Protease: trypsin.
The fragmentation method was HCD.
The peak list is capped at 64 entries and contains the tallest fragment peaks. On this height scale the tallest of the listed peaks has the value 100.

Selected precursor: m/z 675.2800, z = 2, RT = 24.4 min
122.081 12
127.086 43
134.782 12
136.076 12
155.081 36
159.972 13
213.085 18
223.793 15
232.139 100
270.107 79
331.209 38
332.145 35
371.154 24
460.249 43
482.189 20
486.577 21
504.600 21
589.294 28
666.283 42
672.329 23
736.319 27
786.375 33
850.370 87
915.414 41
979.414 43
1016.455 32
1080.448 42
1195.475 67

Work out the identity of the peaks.
y(2) +GR at 232.14, y(3) +V at 331.21, y(4) +E at 460.25, y(5) +E at 589.29, y(6) +M(+15.99) at 736.32, y(7) +N at 850.37, y(8) +E at 979.41, y(9) +T at 1080.45, y(10) +D at 1195.48, b(2) +GP at 155.08, b(3) +D at 270.11, b(4) +T at 371.15, y(6)-CH4SO at 672.33, y(7)-CH4SO at 786.38, y(8)-CH4SO at 915.41, y(9)-CH4SO at 1016.46, b(5)-H2O at 482.19, a(2) at 127.09, precursor-H2O++ at 666.28, internal PD at 213.09

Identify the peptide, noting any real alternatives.
#1 GPDTENM(+15.99)EEVGR | 0.90

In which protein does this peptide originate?
Multiple epidermal growth factor-like domains protein 8 (MEGF8, Q7Z7M0), residues 760 to 771.

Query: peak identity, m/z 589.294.
m/z: 589.294 | Ion: y(5) | Description: the last 5 residues (EEVGR), charge 1+